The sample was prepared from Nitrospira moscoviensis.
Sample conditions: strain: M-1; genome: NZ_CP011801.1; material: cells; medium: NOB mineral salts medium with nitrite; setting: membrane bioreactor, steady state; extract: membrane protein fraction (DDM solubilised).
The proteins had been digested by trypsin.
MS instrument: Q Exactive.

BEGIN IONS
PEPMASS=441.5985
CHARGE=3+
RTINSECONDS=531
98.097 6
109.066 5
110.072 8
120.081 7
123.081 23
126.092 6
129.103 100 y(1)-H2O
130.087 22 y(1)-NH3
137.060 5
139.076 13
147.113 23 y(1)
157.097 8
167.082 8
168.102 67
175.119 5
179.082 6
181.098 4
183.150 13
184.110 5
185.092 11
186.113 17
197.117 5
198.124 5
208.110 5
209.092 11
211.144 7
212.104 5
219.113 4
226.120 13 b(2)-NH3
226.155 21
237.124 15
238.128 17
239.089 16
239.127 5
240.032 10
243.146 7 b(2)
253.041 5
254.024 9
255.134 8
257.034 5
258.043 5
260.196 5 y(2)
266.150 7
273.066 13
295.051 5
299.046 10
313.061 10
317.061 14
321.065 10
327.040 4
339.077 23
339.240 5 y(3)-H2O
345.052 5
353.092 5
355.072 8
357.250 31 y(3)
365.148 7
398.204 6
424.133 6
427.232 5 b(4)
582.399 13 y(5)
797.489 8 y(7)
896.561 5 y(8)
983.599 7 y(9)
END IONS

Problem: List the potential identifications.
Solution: KNPSVNTPKPIK
How sure: near certain, 99%

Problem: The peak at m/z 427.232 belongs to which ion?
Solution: The identity of the m/z 427.232 peak is b(4): the first 4 residues (KNPS), charge 1+.

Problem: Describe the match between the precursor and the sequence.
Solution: The m/z calculates to 441.5979, so the error is +1.4 ppm.

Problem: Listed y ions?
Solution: y1, y2, y3, y5, y7, y8 and y9.

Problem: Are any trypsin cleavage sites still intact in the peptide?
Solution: After K1; 1 in total.